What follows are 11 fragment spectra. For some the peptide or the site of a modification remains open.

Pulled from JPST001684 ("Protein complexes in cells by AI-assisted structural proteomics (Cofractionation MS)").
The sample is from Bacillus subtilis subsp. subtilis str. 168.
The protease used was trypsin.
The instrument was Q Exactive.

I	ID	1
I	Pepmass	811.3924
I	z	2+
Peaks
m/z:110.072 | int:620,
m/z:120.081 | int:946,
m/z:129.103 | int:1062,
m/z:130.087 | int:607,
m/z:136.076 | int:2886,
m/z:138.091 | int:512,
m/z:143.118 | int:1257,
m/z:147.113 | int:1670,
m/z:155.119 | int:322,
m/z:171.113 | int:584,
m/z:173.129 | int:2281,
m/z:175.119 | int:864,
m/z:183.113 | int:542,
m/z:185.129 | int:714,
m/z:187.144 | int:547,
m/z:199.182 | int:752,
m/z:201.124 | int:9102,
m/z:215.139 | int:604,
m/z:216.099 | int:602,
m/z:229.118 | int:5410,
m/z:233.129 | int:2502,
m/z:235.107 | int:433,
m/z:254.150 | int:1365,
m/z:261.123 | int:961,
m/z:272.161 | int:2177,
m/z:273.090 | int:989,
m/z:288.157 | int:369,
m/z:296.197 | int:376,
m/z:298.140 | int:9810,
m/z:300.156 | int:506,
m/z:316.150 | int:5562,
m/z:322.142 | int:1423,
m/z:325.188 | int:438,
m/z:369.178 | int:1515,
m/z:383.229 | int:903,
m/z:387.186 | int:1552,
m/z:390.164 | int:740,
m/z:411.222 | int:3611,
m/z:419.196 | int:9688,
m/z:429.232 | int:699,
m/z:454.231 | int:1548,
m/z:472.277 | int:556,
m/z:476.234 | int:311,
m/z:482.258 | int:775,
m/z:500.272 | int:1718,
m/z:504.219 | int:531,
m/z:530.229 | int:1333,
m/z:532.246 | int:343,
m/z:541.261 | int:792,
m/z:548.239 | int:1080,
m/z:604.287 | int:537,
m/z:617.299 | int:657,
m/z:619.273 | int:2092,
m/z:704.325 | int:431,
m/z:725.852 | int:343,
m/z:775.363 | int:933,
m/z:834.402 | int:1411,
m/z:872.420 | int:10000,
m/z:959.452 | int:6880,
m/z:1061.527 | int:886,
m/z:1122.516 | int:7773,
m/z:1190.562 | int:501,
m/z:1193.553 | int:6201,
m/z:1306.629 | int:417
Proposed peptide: no peptide assigned

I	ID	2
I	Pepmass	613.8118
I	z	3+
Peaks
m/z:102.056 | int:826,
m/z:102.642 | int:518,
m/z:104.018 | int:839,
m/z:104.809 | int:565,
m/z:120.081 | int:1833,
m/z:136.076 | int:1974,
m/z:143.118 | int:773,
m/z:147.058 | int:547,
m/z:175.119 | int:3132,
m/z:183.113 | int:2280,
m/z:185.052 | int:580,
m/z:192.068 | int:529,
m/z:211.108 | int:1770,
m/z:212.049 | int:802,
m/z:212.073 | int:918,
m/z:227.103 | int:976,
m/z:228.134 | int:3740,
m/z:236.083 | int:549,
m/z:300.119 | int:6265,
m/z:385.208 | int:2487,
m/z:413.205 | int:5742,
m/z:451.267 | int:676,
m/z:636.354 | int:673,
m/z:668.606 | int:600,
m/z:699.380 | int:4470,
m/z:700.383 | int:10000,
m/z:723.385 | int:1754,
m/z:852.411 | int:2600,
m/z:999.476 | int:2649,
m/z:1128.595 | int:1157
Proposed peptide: no peptide assigned

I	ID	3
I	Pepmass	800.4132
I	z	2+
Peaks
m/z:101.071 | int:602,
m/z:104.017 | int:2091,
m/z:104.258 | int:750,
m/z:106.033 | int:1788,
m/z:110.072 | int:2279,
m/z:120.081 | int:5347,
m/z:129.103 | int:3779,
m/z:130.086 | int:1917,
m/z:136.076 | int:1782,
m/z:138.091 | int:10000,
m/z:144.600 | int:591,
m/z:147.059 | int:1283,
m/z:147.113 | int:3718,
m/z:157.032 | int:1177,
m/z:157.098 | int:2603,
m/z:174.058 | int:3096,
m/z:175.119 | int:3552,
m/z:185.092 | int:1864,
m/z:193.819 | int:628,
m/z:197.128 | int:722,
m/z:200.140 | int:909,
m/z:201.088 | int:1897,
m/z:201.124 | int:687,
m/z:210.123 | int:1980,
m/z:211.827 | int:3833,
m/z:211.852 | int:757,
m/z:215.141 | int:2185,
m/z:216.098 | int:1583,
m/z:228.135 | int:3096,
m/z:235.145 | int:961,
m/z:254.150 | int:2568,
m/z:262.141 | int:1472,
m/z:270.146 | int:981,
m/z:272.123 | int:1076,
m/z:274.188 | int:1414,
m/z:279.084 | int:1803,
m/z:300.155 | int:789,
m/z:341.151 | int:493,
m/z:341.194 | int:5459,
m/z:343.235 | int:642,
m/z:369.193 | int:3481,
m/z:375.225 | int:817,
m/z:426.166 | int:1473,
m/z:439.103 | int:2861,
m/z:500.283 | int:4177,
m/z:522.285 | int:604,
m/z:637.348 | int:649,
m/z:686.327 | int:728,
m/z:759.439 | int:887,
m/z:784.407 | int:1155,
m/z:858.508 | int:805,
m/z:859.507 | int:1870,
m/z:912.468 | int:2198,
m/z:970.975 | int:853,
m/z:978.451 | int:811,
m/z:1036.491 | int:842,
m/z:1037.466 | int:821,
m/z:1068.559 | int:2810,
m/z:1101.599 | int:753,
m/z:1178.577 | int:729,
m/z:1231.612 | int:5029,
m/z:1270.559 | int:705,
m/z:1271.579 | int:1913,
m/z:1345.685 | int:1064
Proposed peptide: no confident match

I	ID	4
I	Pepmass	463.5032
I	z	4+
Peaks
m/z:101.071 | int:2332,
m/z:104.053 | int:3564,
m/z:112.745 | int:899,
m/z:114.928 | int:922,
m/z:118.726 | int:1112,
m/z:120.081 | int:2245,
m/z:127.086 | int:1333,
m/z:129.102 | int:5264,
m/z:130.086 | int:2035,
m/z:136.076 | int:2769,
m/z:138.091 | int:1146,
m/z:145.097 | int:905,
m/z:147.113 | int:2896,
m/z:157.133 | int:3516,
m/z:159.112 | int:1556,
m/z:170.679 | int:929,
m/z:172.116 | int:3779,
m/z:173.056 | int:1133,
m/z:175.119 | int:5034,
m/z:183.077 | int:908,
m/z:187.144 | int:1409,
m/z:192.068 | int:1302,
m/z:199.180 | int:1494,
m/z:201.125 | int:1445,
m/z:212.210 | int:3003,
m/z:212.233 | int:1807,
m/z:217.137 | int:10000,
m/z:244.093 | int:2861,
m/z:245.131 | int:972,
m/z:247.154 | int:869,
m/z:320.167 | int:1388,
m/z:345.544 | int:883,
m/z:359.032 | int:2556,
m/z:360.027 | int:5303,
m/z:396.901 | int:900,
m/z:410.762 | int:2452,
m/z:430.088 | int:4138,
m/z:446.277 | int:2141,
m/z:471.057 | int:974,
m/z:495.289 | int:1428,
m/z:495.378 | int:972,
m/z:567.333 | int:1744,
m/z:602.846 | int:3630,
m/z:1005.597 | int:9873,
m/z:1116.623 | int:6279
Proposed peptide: no confident match

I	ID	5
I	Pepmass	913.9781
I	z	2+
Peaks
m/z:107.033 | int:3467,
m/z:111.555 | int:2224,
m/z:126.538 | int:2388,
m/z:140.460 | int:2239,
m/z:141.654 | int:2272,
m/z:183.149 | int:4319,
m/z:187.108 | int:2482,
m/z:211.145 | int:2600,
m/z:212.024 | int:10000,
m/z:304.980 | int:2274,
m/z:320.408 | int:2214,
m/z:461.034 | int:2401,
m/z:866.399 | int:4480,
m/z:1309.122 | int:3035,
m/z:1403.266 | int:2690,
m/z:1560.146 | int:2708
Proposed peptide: unidentified

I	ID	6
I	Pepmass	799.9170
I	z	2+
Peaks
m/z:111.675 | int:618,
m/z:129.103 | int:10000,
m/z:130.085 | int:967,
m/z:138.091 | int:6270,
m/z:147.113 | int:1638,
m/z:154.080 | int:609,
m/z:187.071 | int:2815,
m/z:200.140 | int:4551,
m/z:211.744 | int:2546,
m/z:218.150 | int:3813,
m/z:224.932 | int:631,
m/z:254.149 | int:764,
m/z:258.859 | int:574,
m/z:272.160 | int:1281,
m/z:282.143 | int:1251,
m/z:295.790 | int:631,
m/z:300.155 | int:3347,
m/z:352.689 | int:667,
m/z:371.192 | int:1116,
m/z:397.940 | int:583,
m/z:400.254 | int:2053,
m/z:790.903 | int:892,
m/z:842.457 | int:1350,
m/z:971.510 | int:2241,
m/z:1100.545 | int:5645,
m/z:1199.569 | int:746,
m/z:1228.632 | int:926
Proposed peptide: no confident match

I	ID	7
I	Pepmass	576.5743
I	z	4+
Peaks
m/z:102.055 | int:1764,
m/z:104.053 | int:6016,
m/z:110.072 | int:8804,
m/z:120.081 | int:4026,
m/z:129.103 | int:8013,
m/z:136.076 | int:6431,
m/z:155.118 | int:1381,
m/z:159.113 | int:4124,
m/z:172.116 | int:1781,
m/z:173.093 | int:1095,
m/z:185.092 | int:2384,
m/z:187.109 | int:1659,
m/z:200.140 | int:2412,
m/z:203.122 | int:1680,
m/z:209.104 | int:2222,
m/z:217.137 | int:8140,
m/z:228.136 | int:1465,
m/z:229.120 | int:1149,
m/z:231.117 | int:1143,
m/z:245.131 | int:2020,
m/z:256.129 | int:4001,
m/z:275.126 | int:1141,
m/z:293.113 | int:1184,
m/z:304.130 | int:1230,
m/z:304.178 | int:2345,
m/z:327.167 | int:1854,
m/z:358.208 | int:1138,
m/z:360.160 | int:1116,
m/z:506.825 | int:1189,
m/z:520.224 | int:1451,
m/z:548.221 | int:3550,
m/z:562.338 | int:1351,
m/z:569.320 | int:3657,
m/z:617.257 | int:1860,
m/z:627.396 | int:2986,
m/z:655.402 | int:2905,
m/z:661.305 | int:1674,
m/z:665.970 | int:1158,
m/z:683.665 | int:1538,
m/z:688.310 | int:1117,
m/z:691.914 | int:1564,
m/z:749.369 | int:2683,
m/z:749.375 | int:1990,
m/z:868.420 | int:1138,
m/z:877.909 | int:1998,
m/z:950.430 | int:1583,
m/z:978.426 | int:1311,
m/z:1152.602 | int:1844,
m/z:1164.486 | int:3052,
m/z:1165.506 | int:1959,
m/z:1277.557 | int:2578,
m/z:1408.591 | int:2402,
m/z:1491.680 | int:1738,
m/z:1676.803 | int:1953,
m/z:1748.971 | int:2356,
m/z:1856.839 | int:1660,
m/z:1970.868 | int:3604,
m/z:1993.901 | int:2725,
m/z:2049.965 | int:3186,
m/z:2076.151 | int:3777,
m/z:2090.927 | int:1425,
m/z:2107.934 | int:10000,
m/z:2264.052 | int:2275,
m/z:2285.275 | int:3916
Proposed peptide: none found

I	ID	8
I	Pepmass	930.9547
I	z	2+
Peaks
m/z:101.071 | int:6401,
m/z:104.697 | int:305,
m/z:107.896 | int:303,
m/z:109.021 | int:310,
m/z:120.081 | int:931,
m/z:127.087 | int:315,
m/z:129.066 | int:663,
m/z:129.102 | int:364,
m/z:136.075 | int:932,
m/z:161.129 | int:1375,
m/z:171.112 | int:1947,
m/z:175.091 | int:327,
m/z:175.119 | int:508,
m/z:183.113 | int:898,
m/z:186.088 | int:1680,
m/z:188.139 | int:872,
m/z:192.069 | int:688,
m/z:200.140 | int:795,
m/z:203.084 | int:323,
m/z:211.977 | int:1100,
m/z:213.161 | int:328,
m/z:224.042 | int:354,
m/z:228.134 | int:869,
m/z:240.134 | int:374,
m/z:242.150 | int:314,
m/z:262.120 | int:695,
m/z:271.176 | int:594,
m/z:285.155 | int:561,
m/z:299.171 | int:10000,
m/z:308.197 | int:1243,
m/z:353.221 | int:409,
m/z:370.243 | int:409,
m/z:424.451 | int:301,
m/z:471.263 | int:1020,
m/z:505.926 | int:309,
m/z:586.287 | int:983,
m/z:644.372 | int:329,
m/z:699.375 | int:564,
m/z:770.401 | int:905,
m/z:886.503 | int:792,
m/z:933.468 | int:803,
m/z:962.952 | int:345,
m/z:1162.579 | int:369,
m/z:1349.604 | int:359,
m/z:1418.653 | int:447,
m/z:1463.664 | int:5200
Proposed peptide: no confident match

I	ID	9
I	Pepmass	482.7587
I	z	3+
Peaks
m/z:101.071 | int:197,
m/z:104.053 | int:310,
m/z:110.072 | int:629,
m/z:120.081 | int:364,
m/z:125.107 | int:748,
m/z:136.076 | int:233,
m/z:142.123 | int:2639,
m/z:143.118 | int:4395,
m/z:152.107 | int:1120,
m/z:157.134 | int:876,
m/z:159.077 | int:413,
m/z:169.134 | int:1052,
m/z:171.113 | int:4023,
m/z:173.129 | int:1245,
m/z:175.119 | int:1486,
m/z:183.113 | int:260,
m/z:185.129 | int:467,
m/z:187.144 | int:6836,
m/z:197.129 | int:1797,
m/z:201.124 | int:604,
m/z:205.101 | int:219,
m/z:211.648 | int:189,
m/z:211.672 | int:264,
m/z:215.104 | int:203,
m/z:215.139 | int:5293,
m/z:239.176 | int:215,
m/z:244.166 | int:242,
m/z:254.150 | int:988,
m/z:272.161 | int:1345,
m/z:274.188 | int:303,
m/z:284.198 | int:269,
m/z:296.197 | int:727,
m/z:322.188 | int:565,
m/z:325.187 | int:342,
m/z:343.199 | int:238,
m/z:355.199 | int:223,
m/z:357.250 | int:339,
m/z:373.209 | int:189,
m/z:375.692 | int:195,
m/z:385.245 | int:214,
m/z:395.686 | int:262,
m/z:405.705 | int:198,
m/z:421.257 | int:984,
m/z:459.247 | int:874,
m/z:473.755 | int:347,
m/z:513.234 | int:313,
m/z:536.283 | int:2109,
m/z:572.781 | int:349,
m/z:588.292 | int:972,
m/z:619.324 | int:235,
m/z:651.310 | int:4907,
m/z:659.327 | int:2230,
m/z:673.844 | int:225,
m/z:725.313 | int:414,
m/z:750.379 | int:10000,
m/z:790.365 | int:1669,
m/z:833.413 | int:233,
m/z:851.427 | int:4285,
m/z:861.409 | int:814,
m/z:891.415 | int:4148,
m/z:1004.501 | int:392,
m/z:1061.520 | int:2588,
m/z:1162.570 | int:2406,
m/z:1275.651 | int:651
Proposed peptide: unassigned

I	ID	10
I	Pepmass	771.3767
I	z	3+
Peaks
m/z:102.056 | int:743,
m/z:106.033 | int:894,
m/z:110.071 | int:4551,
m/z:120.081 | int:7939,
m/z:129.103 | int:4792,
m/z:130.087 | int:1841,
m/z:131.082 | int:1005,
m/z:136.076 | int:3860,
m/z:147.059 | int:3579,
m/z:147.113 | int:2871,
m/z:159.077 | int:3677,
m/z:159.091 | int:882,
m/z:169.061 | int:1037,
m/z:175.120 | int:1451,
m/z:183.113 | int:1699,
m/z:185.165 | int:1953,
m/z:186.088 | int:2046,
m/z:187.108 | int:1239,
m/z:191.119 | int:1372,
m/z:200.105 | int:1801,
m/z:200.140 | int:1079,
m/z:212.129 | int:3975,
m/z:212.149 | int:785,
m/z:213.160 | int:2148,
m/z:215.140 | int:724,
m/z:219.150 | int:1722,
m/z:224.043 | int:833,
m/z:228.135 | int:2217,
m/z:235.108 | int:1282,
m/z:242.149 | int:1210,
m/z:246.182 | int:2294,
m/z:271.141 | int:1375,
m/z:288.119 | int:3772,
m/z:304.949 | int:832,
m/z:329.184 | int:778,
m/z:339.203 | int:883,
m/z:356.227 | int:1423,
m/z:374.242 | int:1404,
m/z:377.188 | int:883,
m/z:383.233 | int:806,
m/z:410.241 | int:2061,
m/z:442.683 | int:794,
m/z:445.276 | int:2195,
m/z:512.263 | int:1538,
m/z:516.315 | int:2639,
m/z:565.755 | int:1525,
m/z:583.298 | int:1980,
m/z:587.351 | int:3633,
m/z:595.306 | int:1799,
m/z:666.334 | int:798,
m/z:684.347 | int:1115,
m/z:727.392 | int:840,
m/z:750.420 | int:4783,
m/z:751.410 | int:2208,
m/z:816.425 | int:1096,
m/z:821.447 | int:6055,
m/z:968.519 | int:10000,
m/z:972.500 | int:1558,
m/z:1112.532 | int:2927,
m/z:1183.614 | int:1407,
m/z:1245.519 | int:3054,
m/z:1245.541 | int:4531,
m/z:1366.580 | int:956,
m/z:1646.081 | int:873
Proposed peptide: FVHGAATSC[+71.0371]NADVFAYAAAQVK
Probability: 90%
Annotated peaks: y1 +K 147.113, y2 +V 246.182, y3 +Q 374.242, y4 +A 445.276, y5 +A 516.315, y6 +A 587.351, y7 +Y 750.420, y8 +A 821.447, y9 +F 968.519, b5 512.263, b6 +A 583.298, b7 +T 684.347, b11++ 565.755, b12 +D 1245.541, y1-H2O 129.103, y1-NH3 130.087, b7-H2O 666.334, b8-H2O++ 377.188, a2 219.150, internal-NA 186.088, internal-AQ 200.105, internal-QV-CO 200.140, internal-QV 228.135, internal-AY 235.108, internal-AAQ 271.141, Imm-H 110.071, Imm-F 120.081, Imm-Y 136.076

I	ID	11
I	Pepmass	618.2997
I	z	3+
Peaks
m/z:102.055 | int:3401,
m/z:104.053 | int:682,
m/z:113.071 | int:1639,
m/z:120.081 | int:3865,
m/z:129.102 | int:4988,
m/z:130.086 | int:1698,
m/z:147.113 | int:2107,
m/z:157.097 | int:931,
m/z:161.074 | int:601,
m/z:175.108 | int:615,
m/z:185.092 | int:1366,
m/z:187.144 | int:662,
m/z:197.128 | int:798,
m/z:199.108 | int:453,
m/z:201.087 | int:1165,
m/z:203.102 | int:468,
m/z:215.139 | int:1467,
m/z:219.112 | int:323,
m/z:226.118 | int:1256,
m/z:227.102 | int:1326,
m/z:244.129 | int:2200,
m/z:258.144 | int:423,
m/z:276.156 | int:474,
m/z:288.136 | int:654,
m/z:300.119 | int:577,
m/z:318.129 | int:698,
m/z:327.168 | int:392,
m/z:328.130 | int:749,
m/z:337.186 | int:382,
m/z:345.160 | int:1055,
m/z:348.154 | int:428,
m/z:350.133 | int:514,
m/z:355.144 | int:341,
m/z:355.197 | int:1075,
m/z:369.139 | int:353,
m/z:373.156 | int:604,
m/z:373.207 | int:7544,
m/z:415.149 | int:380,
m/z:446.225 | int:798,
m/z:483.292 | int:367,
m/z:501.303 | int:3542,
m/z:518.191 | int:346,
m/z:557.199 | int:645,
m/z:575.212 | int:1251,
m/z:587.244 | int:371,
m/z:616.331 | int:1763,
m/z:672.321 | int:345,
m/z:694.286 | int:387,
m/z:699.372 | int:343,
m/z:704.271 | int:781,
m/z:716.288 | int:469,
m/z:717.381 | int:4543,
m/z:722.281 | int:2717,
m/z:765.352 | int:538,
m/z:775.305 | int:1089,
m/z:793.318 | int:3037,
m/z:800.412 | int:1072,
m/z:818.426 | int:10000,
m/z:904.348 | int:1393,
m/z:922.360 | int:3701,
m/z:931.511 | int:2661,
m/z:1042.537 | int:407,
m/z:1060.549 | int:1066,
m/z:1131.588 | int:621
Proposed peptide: unknown